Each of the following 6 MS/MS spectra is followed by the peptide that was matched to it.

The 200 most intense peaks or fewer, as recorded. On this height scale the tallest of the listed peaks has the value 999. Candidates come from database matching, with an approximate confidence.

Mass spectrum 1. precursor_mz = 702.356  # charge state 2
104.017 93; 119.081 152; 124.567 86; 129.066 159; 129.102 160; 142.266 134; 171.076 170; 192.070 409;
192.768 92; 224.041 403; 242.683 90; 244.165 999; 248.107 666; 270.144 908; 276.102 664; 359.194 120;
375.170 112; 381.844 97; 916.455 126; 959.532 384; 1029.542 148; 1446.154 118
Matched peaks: 244.165 (y2); 359.194 (y3); 916.455 (y9); 1029.542 (y10); 276.102 (b2); 375.170 (b3); 129.102 (y1-H2O); 248.107 (a2)
Assignment: TC[+71.0371]VIGNGMVVDPK, probable
Protein's organism: Bacillus subtilis

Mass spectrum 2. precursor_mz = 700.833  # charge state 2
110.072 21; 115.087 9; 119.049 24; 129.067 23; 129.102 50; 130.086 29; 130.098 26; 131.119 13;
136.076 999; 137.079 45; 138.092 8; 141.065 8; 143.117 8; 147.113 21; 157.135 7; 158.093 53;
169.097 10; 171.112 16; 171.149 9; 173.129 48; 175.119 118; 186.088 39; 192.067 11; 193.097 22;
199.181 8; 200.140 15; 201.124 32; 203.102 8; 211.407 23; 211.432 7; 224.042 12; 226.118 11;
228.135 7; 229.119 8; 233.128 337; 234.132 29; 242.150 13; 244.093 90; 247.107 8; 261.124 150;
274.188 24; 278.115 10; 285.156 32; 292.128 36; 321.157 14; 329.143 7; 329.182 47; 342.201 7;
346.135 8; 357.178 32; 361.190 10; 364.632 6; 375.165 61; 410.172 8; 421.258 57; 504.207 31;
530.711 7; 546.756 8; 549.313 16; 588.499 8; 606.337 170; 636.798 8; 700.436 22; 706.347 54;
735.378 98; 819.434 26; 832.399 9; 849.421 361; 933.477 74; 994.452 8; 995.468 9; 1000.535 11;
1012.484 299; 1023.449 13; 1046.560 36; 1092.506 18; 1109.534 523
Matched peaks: 175.119 (y1); 274.188 (y2); 421.258 (y3); 549.313 (y4); 606.337 (y5); 735.378 (y6); 849.421 (y7); 1012.484 (y8); 1109.534 (y9); 636.798 (y10^2); 129.067 (b2); 292.128 (b3); 158.093 (y1-NH3); 832.399 (y7-NH3); 995.468 (y8-NH3); 1092.506 (y9-NH3); 546.756 (y9-NH3^2); 186.088 (int(GQ)); 233.128 (int(YP-CO)); 244.093 (int(NE)); 261.124 (int(YP)); 278.115 (int(YN)); 375.165 (int(PYN)); 504.207 (int(PYNE)); 136.076 (immonium Y); 137.079 (immonium Y 13C); 234.132 (int(YP-CO) 13C)
Assignment: AGYPYNEGQFVR, secure
Mods: none
Formula: C64H89N17O19
Theoretical neutral mass: 1399.6521 Da
Cleavages seen: 10 of 11
Protein's organism: Bacillus subtilis

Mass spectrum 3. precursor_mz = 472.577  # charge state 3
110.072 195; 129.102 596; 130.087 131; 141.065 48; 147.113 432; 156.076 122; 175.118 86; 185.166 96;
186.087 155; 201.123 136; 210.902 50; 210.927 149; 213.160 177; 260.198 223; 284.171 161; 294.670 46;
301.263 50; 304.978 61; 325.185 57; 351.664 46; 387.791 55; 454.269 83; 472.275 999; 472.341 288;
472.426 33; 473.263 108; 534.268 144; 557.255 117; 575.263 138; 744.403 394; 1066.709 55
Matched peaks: 147.113 (y1); 284.171 (y2); 534.268 (y4); 744.403 (y6); 575.263 (b5); 129.102 (y1-H2O); 130.087 (y1-NH3); 557.255 (b5-H2O); 201.123 (int(LS)); 110.072 (immonium H)
Assignment: KETDTPPLSYHK, probable
Mods: none
Formula: C63H98N16O21
Theoretical neutral mass: 1414.7092 Da
Cleavages seen: 5 of 11
Protein's organism: Bacillus subtilis

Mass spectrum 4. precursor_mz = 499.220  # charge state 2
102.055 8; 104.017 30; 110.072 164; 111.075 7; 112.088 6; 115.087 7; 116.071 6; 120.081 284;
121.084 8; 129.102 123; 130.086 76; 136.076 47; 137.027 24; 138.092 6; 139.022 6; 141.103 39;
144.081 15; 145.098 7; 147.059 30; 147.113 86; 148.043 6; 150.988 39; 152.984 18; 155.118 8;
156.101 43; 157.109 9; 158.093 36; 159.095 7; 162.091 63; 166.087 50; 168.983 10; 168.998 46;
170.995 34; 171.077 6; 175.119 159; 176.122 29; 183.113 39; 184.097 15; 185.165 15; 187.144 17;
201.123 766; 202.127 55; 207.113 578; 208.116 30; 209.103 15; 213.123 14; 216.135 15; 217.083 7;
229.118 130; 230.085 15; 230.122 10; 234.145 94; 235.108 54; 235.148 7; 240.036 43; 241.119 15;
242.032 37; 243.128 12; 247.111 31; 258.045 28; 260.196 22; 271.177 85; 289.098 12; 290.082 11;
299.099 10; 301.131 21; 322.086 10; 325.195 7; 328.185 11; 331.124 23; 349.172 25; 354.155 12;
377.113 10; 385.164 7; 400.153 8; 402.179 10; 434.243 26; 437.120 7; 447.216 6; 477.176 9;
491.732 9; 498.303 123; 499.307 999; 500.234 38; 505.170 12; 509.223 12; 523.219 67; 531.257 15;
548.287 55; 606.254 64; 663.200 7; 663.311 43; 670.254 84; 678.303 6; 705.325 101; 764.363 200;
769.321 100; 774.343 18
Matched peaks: 147.113 (y1); 234.145 (y2); 349.172 (y3); 523.219 (y4); 670.254 (y5); 769.321 (y6); 385.164 (y6^2); 229.118 (b2); 328.185 (b3); 129.102 (y1-H2O); 130.086 (y1-NH3); 216.135 (y2-H2O); 606.254 (y5-CH4SO); 705.325 (y6-CH4SO); 201.123 (a2); 377.113 (int(C[+71.0371]DS)); 202.127 (a2 13C); 230.122 (b2 13C); 235.148 (y2 13C)
Assignment: DIVM[+15.9949]C[+71.0371]DSK, probable
Protein's organism: Bacillus subtilis

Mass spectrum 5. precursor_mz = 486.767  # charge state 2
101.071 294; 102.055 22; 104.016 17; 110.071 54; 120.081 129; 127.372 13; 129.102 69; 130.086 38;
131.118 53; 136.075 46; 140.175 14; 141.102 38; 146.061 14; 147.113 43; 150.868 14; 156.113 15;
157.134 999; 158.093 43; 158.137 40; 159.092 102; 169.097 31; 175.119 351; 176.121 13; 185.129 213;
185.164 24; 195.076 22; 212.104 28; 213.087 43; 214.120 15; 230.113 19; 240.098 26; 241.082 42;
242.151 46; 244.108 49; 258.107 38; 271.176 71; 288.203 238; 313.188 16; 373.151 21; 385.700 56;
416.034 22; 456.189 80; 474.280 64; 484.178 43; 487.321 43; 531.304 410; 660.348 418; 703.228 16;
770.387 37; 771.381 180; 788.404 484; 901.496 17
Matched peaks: 175.119 (y1); 288.203 (y2); 474.280 (y3); 531.304 (y4); 660.348 (y5); 788.404 (y6); 901.496 (y7); 185.129 (b2); 313.188 (b3); 158.093 (y1-NH3); 271.176 (y2-NH3); 770.387 (y6-H2O); 771.381 (y6-NH3); 385.700 (y6-H2O^2); 157.134 (a2); 230.113 (int(QE-CO)); 240.098 (int(QE-H2O)); 242.151 (int(LQ)); 244.108 (int(GW)); 258.107 (int(QE)); 373.151 (int(EGW)); 101.071 (immonium Q); 102.055 (immonium E); 159.092 (immonium W); 158.137 (a2 13C); 176.121 (y1 13C)
Assignment: ALQEGWIR, secure
Mods: none
Formula: C44H69N13O12
Theoretical neutral mass: 971.5189 Da
Cleavages seen: 7 of 7
Protein's organism: Bacillus subtilis

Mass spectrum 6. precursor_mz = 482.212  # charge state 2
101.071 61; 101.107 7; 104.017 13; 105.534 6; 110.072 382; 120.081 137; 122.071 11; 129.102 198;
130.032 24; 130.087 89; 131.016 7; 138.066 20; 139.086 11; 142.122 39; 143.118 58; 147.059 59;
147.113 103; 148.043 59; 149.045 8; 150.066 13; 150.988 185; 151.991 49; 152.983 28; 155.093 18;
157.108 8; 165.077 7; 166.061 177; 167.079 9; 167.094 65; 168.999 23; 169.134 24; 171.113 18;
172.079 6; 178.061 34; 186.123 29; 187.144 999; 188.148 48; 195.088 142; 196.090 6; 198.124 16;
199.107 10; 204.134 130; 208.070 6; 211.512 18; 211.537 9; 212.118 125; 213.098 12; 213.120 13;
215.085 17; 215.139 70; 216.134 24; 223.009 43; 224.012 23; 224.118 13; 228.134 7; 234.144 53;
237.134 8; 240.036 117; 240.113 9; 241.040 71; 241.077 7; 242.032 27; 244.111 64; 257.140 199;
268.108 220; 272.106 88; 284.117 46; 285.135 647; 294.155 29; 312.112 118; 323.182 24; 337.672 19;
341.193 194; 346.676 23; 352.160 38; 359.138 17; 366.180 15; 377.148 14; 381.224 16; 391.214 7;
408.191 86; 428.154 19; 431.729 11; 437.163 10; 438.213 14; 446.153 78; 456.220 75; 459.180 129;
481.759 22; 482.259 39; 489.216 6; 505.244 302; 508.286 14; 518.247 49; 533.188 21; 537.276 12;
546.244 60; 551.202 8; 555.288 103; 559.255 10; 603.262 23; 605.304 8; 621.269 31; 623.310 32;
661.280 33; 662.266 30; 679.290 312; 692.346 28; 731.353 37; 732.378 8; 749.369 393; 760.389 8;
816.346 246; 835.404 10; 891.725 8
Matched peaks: 147.113 (y1); 234.144 (y2); 408.191 (y3); 505.244 (y4); 679.290 (y5); 816.346 (y6); 285.135 (b2); 459.180 (b3); 129.102 (y1-H2O); 130.087 (y1-NH3); 216.134 (y2-H2O); 661.280 (y5-H2O); 662.266 (y5-NH3); 257.140 (a2); 359.138 (int(PC[+71.0371]S)); 446.153 (int(C[+71.0371]PC[+71.0371])); 533.188 (int(C[+71.0371]PC[+71.0371]S)); 101.107 (immonium K); 110.072 (immonium H); 120.081 (immonium F)
Assignment: FHC[+71.0371]PC[+71.0371]SK, probable
Protein's organism: Bacillus subtilis

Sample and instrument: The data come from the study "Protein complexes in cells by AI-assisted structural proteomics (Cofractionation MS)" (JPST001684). The biological material was derived from Bacillus subtilis subsp. subtilis str. 168. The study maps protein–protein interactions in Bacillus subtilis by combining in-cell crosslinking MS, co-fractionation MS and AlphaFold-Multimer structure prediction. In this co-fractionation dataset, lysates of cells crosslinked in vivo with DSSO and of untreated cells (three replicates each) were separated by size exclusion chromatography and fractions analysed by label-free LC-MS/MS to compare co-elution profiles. The proteins were cleaved with trypsin. The spectra were recorded on Q Exactive.